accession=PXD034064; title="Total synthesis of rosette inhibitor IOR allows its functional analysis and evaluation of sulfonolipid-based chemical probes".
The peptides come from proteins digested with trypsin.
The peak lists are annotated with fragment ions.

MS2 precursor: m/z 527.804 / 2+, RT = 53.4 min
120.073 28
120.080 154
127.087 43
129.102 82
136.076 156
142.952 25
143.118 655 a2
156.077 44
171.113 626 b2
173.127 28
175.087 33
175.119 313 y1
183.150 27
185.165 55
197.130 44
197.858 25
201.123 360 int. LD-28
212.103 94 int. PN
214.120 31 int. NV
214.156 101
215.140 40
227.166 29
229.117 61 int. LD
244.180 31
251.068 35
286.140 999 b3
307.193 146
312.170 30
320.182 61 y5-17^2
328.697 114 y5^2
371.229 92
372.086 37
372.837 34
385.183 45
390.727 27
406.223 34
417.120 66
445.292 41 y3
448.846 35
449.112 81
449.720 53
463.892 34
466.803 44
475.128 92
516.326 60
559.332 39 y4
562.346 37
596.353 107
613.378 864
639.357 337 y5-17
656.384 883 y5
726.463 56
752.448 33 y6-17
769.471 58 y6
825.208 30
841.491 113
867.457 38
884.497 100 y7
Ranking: {"GLDIPNVK[Carbamyl]R": "highly likely"}
PTMs: carbamylation on K8
Chemical formula: C45H79N15O14
Monoisotopic mass: 1053.5931 Da
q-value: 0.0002
Protein's organism: Salpingoeca rosetta
Observed mass: 1053.593 Da